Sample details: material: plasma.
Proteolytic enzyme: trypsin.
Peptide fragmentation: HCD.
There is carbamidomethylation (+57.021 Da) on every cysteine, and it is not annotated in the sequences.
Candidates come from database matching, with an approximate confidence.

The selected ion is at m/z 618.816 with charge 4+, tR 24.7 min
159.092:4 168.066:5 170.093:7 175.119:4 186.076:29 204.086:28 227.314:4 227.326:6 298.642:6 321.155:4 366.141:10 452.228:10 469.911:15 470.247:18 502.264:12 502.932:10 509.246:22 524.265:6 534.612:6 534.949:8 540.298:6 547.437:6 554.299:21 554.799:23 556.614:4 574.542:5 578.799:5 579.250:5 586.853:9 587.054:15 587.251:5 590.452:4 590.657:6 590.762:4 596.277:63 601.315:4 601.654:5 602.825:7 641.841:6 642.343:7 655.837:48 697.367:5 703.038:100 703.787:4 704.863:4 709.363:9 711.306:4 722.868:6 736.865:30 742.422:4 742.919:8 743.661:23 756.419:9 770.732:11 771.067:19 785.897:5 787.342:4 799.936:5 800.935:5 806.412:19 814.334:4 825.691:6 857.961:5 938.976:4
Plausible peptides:
1. REEAPSLRPAPPPISGGGYR with O-linked sugar of composition HexNAc1Hex1 (+365.132 Da) (unlocalised) [high, 90%]
Measured neutral mass: 2471.235 Da
Assignments: 175.119 -> y1, 452.228 -> y4, 509.246 -> y5, 596.277 -> y6, 298.642 -> y6(2+), 709.363 -> y7, 806.412 -> y8, 554.299 -> b10(2+), 602.825 -> b11(2+), 756.419 -> b14(2+), 799.936 -> b15(2+), 321.155 -> y2-17, 579.250 -> y6-17, 642.343 -> b12-18(2+), 168.066 -> oxonium HexNAc-2H2O, 186.076 -> oxonium HexNAc-H2O, 204.086 -> oxonium HexNAc, 366.141 -> oxonium HexHexNAc, 703.038 -> Y0(3+), 770.732 -> Y1(3+), 554.799 -> b10(2+) 13C, 771.067 -> Y1(3+) 13C